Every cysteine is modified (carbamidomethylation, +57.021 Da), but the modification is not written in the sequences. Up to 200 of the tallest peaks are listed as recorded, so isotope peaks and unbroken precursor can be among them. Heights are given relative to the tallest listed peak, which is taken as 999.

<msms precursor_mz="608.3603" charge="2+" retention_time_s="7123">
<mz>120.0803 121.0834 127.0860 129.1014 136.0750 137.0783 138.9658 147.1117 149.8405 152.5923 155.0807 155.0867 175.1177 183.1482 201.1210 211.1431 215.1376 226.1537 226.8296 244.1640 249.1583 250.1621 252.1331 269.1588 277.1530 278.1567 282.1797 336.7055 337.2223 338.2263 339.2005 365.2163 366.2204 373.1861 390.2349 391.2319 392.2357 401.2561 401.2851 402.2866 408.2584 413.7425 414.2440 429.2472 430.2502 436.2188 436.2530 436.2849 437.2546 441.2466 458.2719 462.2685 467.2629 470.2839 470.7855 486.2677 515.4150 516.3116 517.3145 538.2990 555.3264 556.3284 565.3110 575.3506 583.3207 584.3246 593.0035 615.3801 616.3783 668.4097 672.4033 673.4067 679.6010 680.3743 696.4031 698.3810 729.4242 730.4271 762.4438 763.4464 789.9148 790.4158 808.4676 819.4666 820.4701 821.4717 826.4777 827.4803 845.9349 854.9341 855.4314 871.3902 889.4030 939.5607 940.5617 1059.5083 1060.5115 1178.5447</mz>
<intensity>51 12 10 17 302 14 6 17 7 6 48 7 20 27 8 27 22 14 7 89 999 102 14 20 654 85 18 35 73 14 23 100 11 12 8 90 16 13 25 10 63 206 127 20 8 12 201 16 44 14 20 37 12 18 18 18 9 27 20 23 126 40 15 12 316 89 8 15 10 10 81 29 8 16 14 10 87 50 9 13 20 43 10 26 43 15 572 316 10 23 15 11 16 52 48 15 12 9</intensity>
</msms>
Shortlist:
1) LYIPGPLAFPK 99%
Molecular formula: C62H94N12O13 | Theoretical neutral mass: 1214.7063 Da | Precursor error: -0.2 ppm | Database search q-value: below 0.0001 | Order not shown by the fragments: L1-Y2
Assigned peaks: 147.1117 [y(1) +K], 244.1640 [y(2) +P], 391.2319 [y(3) +F], 462.2685 [y(4) +A], 575.3506 [y(5) +L], 672.4033 [y(6) +P], 336.7055 [y(6) 2+], 729.4242 [y(7) +G], 365.2163 [y(7) 2+], 826.4777 [y(8) +P], 413.7425 [y(8) 2+], 939.5607 [y(9) +I], 470.2839 [y(9) 2+], 277.1530 [b(2) +LY], 390.2349 [b(3) +I], 129.1014 [y(1)-H2O], 226.1537 [y(2)-H2O], 249.1583 [a(2)], 127.0860 [PG-CO internal], 155.0807 [PG internal], 183.1482 [IP-CO internal], 211.1431 [IP internal], 252.1331 [PGP internal], 282.1797 [PLA internal], 339.2005 [GPLA internal], 429.2472 [PLAF internal], 436.2530 [PGPLA internal], 583.3207 [PGPLAF internal], 120.0803 [immonium F], 136.0750 [immonium Y], 121.0834 [immonium F isotope], 137.0783 [immonium Y isotope], 250.1621 [a(2) isotope], 278.1567 [b(2) isotope], 392.2357 [y(3) isotope], 414.2440 [y(8) 2+ isotope], 430.2502 [PLAF internal isotope], 437.2546 [PGPLA internal isotope], 470.7855 [y(9) 2+ isotope], 584.3246 [PGPLAF internal isotope], 673.4067 [y(6) isotope], 730.4271 [y(7) isotope], 827.4803 [y(8) isotope], 940.5617 [y(9) isotope]
Looks chimeric with: LEGDRESTLGFVDLLR (3+), giving 175.1177 [y(1)], 401.2851 [y(3)], 516.3116 [y(4)], 615.3801 [y(5)], 762.4438 [y(6)], 819.4666 [y(7)]

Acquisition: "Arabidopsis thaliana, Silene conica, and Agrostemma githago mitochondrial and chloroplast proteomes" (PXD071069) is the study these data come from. The sample: organism: Arabidopsis thaliana; strain: Col-0; material: purified chloroplasts from rosette leaves; time: about 9 weeks after sowing; medium: potting mix, short day (10 h light); extract: PreOmics iST lysis, S-trap tryptic digest. The proteins underwent trypsin digestion. Instrument: Q Exactive HF (fragmentation by HCD).